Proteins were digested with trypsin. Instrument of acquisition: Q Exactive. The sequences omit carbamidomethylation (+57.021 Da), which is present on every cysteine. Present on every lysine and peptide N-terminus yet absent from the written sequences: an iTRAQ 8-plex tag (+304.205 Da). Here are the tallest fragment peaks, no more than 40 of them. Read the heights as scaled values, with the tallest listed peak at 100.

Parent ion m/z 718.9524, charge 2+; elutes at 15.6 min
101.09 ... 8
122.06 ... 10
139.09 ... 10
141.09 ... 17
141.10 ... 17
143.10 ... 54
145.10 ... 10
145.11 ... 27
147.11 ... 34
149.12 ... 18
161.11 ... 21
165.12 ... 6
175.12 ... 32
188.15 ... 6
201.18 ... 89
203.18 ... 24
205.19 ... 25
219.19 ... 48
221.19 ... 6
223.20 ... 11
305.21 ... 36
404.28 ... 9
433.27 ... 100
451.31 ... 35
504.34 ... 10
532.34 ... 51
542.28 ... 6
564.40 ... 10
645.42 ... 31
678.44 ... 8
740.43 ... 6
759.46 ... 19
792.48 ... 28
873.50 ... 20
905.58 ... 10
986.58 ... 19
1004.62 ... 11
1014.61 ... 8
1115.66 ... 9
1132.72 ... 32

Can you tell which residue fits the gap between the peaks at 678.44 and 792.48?
The two peaks differ by 114.04; this matches asparagine (N), residue mass 114.04.

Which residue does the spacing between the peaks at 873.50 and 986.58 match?
Gap of 113.08 observed, consistent with residue mass 113.08 for leucine or isoleucine (L/I).

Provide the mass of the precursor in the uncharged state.
M = (m/z − 1.00728) × 2 = 1435.890 Da.

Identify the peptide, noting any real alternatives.
VIQNNLK
Probability correct: 90%
Alternatives: VQINNLK (5%)
Two adjacent residues could be the other way round.

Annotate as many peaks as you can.
tag ion	305.21
y1	451.31
b3	645.42
y4	792.48
b5	873.50
b4	759.46
b6	986.58
y2	564.40
b1	404.28
y3	678.44

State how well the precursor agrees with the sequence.
The calculated m/z is 718.9559, so the error is -4.9 ppm.

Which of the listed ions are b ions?
b1, b3, b4, b5 and b6.

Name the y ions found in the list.
y1, y2, y3 and y4.